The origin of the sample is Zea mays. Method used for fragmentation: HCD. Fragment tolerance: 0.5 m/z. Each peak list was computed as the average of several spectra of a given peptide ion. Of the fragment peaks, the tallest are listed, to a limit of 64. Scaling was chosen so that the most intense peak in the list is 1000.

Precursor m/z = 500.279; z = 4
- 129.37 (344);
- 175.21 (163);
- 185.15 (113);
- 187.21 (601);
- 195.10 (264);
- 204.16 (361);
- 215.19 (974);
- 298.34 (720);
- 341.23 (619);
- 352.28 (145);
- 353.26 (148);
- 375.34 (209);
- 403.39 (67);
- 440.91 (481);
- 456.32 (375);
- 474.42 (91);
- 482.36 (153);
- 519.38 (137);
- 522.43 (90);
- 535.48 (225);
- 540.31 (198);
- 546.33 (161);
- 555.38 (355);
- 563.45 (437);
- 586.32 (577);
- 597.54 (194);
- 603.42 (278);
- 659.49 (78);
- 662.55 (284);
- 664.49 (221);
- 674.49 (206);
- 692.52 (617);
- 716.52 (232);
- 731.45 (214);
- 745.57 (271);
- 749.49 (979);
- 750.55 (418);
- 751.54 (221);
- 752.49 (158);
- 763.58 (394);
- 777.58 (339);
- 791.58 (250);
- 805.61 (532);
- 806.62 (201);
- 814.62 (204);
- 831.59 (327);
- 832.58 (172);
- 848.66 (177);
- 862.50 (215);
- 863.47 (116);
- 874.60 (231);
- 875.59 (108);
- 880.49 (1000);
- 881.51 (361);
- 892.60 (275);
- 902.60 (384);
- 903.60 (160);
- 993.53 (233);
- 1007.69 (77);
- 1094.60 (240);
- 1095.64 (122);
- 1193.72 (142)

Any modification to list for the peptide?
None.

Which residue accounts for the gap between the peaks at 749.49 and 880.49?
Difference 131.00, in line with methionine (M) (residue mass 131.04).

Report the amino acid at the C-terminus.
Lysine, symbol K.

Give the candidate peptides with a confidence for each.
1) LEVRPPIVTIMGHVDHGK [99%]

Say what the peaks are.
187.21 (y2-NH3+); 204.16 (y2+); 215.19 (a2+); 298.34 (b5++); 341.23 (y3+); 375.34 (y7++); 403.39 (b7++); 440.91 (y8++); 456.32 (y4+); 482.36 (b13+++); 555.38 (y5+); 586.32 (y16+++); 597.54 (y11++); 664.49 (a6+); 674.49 (b6-H2O+ or y6-H2O+); 692.52 (b6+ or y6+); 731.45 (y7-H2O+); 749.49 (y7+); 750.55 (y7+ M+1); 805.61 (b7+); 806.62 (b7+ M+1); 862.50 (y8-H2O+); 880.49 (y8+); 881.51 (y8+ M+1); 993.53 (y9+); 1094.60 (y10+); 1095.64 (y10+ M+1); 1193.72 (y11+)

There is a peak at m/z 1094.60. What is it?
It is y10+ at m/z 1094.60: the last 10 residues (TIMGHVDHGK), charge 1+.